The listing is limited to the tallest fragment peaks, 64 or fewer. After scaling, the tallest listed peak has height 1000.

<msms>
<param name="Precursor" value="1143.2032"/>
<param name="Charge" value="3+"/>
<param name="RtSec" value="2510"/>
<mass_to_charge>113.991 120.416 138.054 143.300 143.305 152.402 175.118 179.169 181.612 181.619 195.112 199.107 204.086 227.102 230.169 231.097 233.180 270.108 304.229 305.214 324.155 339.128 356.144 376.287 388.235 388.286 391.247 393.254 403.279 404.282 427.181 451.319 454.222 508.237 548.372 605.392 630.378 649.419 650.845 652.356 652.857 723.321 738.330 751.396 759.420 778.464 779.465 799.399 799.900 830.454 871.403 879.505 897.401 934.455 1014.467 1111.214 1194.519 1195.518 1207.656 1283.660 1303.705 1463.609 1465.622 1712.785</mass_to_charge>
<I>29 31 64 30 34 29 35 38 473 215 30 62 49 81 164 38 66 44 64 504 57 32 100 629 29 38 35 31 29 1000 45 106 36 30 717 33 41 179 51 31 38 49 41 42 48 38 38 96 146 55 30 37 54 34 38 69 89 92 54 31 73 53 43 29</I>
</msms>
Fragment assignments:
| m/z | ion |
|---|---|
| 451.319 | y(1) |
| 548.372 | y(2) |
| 649.419 | y(3) |
| 778.464 | y(4) |
| 879.505 | y(5) |
| 1303.705 | y(9) |
| 652.356 | y(9)++ |
| 404.282 | b(1) |
| 630.378 | b(3) |
| 759.420 | b(4) |
| 830.454 | b(5) |
| 650.845 | b(9)++ |
| 1283.660 | b(9)-NH3 |
| 799.399 | b(12)-H3PO4++ |
| 376.287 | a(1) |
| 195.112 | int. PP |
| 199.107 | int. TP |
| 227.102 | int. PE |
| 231.097 | int. ET |
| 270.108 | int. PGD |
| 324.155 | int. PPE |
| 356.144 | int. PEE |
| 427.181 | int. PEEA |
| 305.214 | cleaved tag |
| 652.857 | y(9)++ M+1 |
| 779.465 | y(4) M+1 |
| 799.900 | b(12)-H3PO4++ M+1 |
Match: (tmtpro)-VPEEAAQDRPMS(ph)PGDC(cam)PPETTETPK(tmtpro)
Assignment confidence: 0.99
Not ruled out: -
Chemical formula: C129[13C]14H230N33[15N]4O53PS2; Theoretical neutral mass: 3426.5970 Da; Intensity explained: 65%; Organism: Homo sapiens

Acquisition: Taxonomy: Homo sapiens. Experimental condition: strain: RPE1; material: cells; tmt mix: wild type and Cdh1 mutant, barasertib and untreated. Proteins were subjected to digestion with trypsin. The spectra come from Orbitrap Eclipse, and fragmentation was by HCD.